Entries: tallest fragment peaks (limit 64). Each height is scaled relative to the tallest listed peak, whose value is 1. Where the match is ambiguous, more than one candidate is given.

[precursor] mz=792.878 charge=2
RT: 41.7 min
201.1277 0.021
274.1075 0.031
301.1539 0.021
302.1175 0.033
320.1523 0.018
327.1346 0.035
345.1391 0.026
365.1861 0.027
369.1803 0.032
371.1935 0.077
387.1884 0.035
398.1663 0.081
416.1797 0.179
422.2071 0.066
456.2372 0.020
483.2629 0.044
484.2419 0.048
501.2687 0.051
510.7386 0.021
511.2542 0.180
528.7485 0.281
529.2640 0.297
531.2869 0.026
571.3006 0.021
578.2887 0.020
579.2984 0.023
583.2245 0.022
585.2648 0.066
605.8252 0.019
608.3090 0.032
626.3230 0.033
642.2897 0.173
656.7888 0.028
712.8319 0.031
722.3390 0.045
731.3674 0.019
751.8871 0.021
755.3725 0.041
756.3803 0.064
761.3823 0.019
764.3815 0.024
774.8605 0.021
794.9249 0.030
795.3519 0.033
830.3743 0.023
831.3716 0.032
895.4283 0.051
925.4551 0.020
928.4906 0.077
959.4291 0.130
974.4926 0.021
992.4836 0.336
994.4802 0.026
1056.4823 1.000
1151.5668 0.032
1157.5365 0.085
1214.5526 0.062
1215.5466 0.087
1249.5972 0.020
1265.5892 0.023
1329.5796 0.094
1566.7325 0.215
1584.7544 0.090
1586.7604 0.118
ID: AALDGTPGM[+15.9949]IGYGM[+15.9949]AK
Probability correct: 99%
Lower-ranked matches: none found
PTMs: oxidation on M9 and oxidation on M14
Elemental formula: C67H109N17O23S2
Explained intensity: 67%
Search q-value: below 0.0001
Fragment matches:
201.1277 0.021 unknown
274.1075 0.031 unknown
301.1539 0.021 unknown
302.1175 0.033 internal-PGM[+15.9949]
320.1523 0.018 unknown
327.1346 0.035 unknown
345.1391 0.026 unknown
365.1861 0.027 y3
369.1803 0.032 unknown
371.1935 0.077 b4
387.1884 0.035 internal-LDGT
398.1663 0.081 unknown
416.1797 0.179 unknown
422.2071 0.066 y4
456.2372 0.020 unknown
483.2629 0.044 unknown
484.2419 0.048 unknown
501.2687 0.051 a6
510.7386 0.021 unknown
511.2542 0.180 b6-H2O
528.7485 0.281 y10 2+
529.2640 0.297 b6
531.2869 0.026 unknown
571.3006 0.021 unknown
578.2887 0.020 unknown
579.2984 0.023 unknown
583.2245 0.022 unknown
585.2648 0.066 y5
605.8252 0.019 unknown
608.3090 0.032 b7-H2O
626.3230 0.033 b7
642.2897 0.173 y6
656.7888 0.028 y13-NH3 2+
712.8319 0.031 y14-H2O 2+
722.3390 0.045 unknown
731.3674 0.019 unknown
751.8871 0.021 unknown
755.3725 0.041 y7
756.3803 0.064 unknown
761.3823 0.019 unknown
764.3815 0.024 unknown
774.8605 0.021 unknown
794.9249 0.030 unknown
795.3519 0.033 unknown
830.3743 0.023 b9
831.3716 0.032 unknown
895.4283 0.051 unknown
925.4551 0.020 b10-H2O
928.4906 0.077 unknown
959.4291 0.130 y9
974.4926 0.021 unknown
992.4836 0.336 y10-CH4SO
994.4802 0.026 unknown
1056.4823 1.000 y10
1151.5668 0.032 unknown
1157.5365 0.085 y11
1214.5526 0.062 y12
1215.5466 0.087 y12 isotope
1249.5972 0.020 unknown
1265.5892 0.023 y13-CH4SO
1329.5796 0.094 y13
1566.7325 0.215 unknown
1584.7544 0.090 unknown
1586.7604 0.118 unknown

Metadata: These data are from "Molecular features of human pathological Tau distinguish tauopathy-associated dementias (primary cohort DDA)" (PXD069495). The specimen is from Homo sapiens. The sample: material: cerebral cortex; clinical group: Alzheimer disease; extract: sarkosyl-insoluble fraction. The enzyme used for digestion was trypsin. Instrument used: timsTOF Pro.